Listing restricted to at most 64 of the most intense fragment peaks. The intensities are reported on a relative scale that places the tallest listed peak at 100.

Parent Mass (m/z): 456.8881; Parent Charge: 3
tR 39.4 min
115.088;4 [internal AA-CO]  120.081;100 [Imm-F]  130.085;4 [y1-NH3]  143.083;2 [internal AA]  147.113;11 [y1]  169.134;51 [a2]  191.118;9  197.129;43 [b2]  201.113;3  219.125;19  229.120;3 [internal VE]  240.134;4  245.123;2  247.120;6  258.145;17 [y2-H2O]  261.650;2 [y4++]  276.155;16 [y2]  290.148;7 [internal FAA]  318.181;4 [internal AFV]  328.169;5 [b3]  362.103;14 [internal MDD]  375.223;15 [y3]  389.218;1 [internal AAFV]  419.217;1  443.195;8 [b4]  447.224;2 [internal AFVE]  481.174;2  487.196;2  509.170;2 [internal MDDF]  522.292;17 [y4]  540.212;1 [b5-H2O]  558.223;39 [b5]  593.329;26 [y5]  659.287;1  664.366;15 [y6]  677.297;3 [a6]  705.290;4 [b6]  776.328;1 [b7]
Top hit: [Delta:H(2)C(2)]-AVMDDFAAFVEK, 0.90
Modifications: an acetaldehyde adduct on the N-terminus | Share of listed intensity explained: 90% | Bond coverage: 10 of 11 | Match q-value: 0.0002 | Protein match: Albumin (ALB, P02768) | Taxon: Homo sapiens

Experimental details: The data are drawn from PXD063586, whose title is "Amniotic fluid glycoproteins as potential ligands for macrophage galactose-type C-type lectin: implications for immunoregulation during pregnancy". Sample origin: Homo sapiens. Recorded for this sample: material: amniotic fluid. The proteins underwent trypsin digestion. Note that the instrument was Orbitrap Exploris 480.